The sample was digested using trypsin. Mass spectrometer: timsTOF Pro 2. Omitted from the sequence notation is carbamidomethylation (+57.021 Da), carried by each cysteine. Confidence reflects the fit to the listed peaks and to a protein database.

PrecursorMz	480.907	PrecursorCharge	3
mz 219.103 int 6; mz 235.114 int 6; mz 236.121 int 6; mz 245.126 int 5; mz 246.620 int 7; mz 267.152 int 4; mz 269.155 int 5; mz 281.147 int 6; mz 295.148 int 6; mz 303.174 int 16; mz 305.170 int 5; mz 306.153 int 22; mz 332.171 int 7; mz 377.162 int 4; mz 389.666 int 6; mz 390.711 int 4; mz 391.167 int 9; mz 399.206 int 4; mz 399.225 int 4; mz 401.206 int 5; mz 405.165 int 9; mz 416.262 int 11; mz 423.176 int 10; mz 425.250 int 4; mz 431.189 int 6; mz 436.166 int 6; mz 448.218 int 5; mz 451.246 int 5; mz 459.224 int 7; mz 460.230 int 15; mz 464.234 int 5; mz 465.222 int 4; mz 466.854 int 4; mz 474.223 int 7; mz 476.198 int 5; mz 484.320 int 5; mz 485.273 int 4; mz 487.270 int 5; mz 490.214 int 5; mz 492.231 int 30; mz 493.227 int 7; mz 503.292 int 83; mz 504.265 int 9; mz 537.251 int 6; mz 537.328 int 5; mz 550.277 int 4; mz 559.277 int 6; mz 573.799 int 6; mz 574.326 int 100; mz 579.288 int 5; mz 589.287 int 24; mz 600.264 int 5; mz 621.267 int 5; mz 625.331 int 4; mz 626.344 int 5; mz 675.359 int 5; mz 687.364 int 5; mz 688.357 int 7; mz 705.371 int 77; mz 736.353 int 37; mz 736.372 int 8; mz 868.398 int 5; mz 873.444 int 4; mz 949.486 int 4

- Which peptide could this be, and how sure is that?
  PHAWPFMASLQR [0.99]

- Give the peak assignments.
  574.326 is y5, 503.292 is y4, 705.371 is y6, 736.353 is b6, 492.231 is b4, 589.287 is b5, 306.153 is b3, 303.174 is y2, 416.262 is y3, 474.223 is b4-H2O, 246.620 is b4++, 235.114 is b2, 295.148 is b5++, 559.277 is y9-H2O++, 687.364 is y6-H2O, 245.126 is int(PF), 485.273 is y4-H2O, 949.486 is y8, 399.225 is y3-NH3